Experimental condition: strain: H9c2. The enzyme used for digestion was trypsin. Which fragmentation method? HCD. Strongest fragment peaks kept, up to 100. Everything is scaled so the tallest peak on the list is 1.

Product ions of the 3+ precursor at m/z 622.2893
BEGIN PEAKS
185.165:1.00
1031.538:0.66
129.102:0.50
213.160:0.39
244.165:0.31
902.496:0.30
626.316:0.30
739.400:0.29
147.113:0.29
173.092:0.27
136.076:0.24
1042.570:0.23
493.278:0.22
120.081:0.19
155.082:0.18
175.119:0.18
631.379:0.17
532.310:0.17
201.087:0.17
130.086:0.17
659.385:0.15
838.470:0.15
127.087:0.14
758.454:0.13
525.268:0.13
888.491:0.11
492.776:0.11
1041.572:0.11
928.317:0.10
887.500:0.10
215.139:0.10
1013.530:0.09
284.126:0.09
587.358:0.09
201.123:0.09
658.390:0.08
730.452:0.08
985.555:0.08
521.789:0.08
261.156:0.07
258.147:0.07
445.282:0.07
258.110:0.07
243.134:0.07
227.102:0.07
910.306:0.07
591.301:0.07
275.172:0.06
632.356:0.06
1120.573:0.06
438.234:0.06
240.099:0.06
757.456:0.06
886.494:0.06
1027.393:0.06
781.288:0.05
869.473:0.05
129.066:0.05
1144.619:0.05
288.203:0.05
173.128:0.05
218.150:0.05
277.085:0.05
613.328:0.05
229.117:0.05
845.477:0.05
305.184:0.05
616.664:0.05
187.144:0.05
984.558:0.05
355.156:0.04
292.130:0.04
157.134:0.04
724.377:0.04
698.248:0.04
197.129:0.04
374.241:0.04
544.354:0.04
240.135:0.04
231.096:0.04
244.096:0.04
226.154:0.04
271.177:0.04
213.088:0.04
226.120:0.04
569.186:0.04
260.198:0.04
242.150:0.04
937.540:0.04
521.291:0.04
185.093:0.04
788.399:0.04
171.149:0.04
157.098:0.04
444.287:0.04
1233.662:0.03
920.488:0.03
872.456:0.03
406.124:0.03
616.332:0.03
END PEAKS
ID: YEM[Oxidation]EETEVVITSYQK [0.99]
Modified residues: oxidation on M3 | Theoretical neutral mass: 1863.8448 Da | Error: +0.7 ppm | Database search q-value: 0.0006 | Neutral mass: 1863.846 Da | Order not fixed by the main ion series: Y1-E4, E5-E7
Ions assigned: 147.113 [y1 +K], 275.172 [y2 +Q], 438.234 [y3 +Y], 525.268 [y4 +S], 626.316 [y5 +T], 739.400 [y6 +I], 838.470 [y7 +V], 937.540 [y8 +V], 569.186 [b4], 928.317 [b7 +ETE], 1027.393 [b8 +V], 129.102 [y1-H2O], 130.086 [y1-NH3], 258.147 [y2-NH3], 910.306 [b7-H2O], 136.076 [immonium Y]